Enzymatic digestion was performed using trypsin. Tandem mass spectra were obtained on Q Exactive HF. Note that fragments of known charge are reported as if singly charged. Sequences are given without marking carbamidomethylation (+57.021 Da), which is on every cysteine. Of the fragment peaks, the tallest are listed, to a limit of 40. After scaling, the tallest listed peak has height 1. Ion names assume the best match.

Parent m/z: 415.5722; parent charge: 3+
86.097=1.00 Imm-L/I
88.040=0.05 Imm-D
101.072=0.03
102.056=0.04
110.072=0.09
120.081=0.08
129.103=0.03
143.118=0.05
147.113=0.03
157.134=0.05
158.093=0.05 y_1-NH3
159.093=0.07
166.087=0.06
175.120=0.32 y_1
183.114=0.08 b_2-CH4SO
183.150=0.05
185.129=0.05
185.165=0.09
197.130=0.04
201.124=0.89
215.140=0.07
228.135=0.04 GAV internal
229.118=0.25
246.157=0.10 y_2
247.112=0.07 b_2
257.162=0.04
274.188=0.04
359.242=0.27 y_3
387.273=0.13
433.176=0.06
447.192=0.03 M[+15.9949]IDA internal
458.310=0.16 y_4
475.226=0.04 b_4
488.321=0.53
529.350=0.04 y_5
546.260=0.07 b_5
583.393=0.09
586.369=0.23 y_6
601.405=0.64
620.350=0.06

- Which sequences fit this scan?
  1. VM[+15.9949]IDALGAVIAR (very strong, 99%)

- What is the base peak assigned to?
  The peak at m/z 86.097 is the ion Imm-L/I, which here means the immonium ion of leucine or isoleucine.

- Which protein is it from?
  DNA protection during starvation protein (dps, A0ABY3YXL0), residues 107 to 118.

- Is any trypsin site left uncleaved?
  Count: 0.